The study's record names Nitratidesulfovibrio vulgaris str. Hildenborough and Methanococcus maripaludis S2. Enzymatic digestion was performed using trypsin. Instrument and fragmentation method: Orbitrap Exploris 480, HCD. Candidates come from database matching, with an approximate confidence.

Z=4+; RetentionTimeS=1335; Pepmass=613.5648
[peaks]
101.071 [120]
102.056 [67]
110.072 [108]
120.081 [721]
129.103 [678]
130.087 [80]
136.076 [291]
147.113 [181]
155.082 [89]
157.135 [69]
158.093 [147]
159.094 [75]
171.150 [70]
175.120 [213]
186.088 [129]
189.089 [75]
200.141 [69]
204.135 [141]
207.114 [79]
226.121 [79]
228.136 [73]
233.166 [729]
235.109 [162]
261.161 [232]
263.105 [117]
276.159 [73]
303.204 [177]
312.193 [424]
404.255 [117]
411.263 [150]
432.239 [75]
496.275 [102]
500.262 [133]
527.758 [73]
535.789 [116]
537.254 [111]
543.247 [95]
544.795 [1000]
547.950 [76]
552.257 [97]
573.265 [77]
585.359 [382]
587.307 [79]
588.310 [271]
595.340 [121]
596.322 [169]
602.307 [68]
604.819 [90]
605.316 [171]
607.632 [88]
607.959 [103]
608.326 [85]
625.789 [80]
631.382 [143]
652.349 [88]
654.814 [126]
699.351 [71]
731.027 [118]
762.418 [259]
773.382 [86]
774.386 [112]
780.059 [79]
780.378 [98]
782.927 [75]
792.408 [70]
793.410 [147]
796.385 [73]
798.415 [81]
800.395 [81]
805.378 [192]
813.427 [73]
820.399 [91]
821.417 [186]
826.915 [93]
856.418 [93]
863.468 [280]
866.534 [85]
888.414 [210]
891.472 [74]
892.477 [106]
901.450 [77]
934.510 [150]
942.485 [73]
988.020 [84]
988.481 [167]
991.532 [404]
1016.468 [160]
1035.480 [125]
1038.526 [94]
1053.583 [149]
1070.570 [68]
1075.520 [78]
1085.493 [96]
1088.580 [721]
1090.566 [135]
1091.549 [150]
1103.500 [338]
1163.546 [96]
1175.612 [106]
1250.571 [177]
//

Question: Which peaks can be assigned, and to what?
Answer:
m/z 147.113: y1 +K
m/z 276.159: y2 +E
m/z 404.255: y3 +K
m/z 631.382: y5 +NI
m/z 762.418: y6 +M
m/z 863.468: y7 +T
m/z 432.239: y7++
m/z 934.510: y8 +A
m/z 991.532: y9 +G
m/z 496.275: y9++
m/z 1088.580: y10 +P
m/z 544.795: y10++
m/z 1175.612: y11 +S
m/z 588.310: y11++
m/z 652.349: y12++ +Q
m/z 988.020: y18++
m/z 1038.526: y19++ +T
m/z 731.027: y20+++ +D
m/z 780.059: y21+++ +F
m/z 261.161: b2 +IF
m/z 129.103: y1-H2O
m/z 130.087: y1-NH3
m/z 1070.570: y10-H2O
m/z 535.789: y10-H2O++
m/z 233.166: a2
m/z 226.121: PGA internal
m/z 101.071: Imm-Q
m/z 102.056: Imm-E
m/z 120.081: Imm-F

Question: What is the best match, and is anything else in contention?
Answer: IFDTTLRDGEQSPGATMNIKEK
How sure: 99%

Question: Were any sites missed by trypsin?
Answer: 2 left uncut: after R7 and K20.

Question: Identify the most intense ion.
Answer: At m/z 544.795 the ion is y10++, which denotes the last 10 residues (PGATMNIKEK), charge 2+.

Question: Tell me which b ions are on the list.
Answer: b2.

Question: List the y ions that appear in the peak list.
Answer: y1, y2, y3, y5, y6, y7, y8, y9, y10, y11, y12, y18, y19, y20 and y21.